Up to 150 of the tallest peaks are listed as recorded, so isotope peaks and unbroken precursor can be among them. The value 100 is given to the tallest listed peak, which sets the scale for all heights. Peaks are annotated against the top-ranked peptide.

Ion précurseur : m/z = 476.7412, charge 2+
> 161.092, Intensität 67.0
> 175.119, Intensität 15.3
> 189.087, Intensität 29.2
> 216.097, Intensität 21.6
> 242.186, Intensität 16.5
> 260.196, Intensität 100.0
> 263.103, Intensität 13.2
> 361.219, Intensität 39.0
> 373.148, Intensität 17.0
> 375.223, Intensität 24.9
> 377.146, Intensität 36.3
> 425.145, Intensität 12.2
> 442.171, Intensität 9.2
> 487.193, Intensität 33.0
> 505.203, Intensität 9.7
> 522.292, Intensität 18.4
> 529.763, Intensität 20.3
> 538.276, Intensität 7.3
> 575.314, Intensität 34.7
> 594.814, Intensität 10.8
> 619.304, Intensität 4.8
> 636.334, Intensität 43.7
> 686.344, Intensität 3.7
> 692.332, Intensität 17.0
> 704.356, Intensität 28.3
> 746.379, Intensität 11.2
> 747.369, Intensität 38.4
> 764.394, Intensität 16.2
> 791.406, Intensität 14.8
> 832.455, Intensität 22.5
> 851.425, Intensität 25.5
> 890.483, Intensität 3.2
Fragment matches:
260.196,y_2 +IK
375.223,y_3 +D
522.292,y_4 +F
636.334,y_5 +N
764.394,y_6 +Q
851.425,y_7 +S
189.087,b_2 +TS
242.186,y_2-H2O
619.304,y_5-NH3
746.379,y_6-H2O
747.369,y_6-NH3
161.092,a_2
216.097,internal SQ
263.103,internal FD
377.146,internal NFD
505.203,internal QNFD
Candidate sequences: {"TSQNFDIK": "99%"}
Calculated mass: 951.4662 Da; Mass error: +1.8 ppm; Explained intensity: 62%; Backbone bonds with an ion: 6 of 7; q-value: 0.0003

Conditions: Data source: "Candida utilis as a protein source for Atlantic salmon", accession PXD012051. The analysed material came from Salmo salar. The sample: material: blood plasma. Proteins were digested with trypsin. Instrument = Q Exactive.